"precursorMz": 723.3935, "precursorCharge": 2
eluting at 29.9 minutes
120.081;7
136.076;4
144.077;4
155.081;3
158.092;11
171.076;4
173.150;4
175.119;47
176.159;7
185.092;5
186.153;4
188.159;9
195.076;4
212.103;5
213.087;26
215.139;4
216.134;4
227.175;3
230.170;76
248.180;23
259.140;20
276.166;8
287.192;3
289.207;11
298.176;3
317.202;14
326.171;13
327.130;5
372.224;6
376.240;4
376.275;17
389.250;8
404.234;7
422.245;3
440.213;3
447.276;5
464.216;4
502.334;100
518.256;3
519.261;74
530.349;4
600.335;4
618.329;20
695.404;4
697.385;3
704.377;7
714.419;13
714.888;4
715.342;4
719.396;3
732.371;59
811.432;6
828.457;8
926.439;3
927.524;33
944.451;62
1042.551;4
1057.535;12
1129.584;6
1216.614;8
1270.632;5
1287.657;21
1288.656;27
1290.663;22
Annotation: 175.119 -> y1 +R; 276.166 -> y2 +T; 389.250 -> y3 +I; 502.334 -> y4 +I; 714.419 -> y6 +PD; 828.457 -> y7 +N; 927.524 -> y8 +V; 1042.551 -> y9 +D; 1129.584 -> y10 +S; 317.202 -> b1 +(tmt)-S; 404.234 -> b2 +S; 519.261 -> b3 +D; 618.329 -> b4 +V; 732.371 -> b5 +N; 944.451 -> b7 +PD; 1057.535 -> b8 +I; 158.092 -> y1-NH3; 259.140 -> y2-NH3; 372.224 -> y3-NH3; 600.335 -> y5-NH3; 697.385 -> y6-NH3; 811.432 -> y7-NH3; 715.342 -> b5-NH3; 926.439 -> b7-H2O; 289.207 -> a1; 376.240 -> a2; 704.377 -> a5; 185.092 -> int. PD-CO; 212.103 -> int. NP; 213.087 -> int. PD; 215.139 -> int. IT; 227.175 -> int. II; 326.171 -> int. PDI; 327.130 -> int. NPD; 440.213 -> int. NPDI; 230.170 -> intact tag
Potential peptides:
* (tmt)-SSDVNPDIITR - near certain
Formula: C58[13C]4H105N16[15N]O22
Calculated mass: 1444.7725 Da
Bonds covered: 9 of 10
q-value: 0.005
Termini: one end was not made by the enzyme

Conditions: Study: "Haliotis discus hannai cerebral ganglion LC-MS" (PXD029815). Origin (species): Haliotis discus hannai. Recorded for this sample: run type: fraction series; material: cerebral ganglion; time of day: 00:00 (group D) and 12:00 (group L) mixed in TMT set. The sample was digested using trypsin. The measurements used LTQ FT as the mass spectrometer and HCD for fragmentation.